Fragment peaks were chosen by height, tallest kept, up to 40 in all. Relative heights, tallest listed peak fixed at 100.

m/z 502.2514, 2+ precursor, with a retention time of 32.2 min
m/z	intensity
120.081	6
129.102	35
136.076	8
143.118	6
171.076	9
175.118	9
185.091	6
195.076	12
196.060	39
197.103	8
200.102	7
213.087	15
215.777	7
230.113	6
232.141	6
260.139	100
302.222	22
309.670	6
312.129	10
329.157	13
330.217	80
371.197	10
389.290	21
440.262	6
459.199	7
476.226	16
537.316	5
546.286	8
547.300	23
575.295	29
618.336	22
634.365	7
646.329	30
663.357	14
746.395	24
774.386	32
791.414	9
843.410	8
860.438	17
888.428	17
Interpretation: GRDFVAQNP
Certainty: confident, 99%
Close rivals: none found
Formula: C43H66N14O14 | Error: -0.0 ppm | Matched intensity: 39% | Cleavages seen: 6 of 8 | Measured neutral mass: 1002.488 Da | Stretches of unproven order: G1-D3
Peak identities:
ion	m/z
Imm-F	120.081
b2-NH3	197.103
y2-NH3	213.087
y2	230.113
b3-NH3	312.129
b3	329.157
b4-NH3	459.199
b4	476.226
a5	547.300
b5	575.295
a6	618.336
b6	646.329
a7	746.395
b7	774.386
a8	860.438
b8	888.428

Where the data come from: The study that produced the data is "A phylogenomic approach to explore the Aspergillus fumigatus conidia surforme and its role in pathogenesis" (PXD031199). Sample conditions: material: conidial surface peptides (trypsin shaving); medium: potato dextrose agar. Enzyme used for proteolysis: trypsin. Acquisition was done on Q Exactive HF.